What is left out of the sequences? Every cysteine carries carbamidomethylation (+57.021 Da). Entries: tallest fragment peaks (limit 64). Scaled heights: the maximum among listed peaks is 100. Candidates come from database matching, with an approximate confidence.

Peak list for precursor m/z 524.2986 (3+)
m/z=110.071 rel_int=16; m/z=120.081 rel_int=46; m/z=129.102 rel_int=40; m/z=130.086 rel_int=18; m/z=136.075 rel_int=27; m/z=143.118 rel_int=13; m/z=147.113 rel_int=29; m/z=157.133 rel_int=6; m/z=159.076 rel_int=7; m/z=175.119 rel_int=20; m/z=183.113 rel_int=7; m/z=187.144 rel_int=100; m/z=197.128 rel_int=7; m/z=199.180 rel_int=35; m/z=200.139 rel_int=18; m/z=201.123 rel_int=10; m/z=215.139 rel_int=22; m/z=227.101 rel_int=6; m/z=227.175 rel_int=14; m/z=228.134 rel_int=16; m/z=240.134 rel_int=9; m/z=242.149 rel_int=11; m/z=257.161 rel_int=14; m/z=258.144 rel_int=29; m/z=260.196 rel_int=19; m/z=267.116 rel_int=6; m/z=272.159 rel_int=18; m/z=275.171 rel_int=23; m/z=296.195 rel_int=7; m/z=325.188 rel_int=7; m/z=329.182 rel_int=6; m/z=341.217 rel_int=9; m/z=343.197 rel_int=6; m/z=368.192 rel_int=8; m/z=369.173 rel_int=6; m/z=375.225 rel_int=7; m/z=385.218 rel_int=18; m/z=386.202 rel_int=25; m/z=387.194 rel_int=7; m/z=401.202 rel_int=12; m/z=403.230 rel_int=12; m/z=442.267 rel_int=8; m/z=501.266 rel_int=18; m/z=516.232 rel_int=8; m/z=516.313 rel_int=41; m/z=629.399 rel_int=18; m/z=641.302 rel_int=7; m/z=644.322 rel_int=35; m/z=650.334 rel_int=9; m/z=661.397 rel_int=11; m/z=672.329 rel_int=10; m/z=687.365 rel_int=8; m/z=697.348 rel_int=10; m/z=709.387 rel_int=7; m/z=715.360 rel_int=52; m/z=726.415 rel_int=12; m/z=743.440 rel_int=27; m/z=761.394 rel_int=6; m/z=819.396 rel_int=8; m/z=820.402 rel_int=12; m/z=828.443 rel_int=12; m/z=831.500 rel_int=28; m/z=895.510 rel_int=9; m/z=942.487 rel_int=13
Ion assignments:
147.11 y1 +K
275.17 y2 +Q
403.23 y3 +Q
516.31 y4 +L
629.40 y5 +L
743.44 y6 +N
200.14 b2 +KA
329.18 b3 +E
442.27 b4 +L
644.32 b6 +SD
715.36 b7 +A
828.44 b8 +L
942.49 b9 +N
129.10 y1-H2O
130.09 y1-NH3
257.16 y2-H2O
258.14 y2-NH3
385.22 y3-H2O
386.20 y3-NH3
726.42 y6-NH3
183.11 b2-NH3
697.35 b7-H2O
687.37 a7
341.22 internal-LNL
401.20 internal-AELS
Candidates, best first:
  KAELSDALNLLQQK | 0.99
Elemental formula: C68H119N19O23
Error: +0.9 ppm
Bonds covered: 11 of 13
Precursor neutral mass: 1569.874 Da
Residues the ladder does not order: K1-A2, S5-D6

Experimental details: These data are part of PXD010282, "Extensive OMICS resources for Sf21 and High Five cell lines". The study's record names Spodoptera frugiperda and Trichoplusia ni. Proteolysis: trypsin. Fragment peaks have been charge-reduced to 1+ wherever their charge could be determined.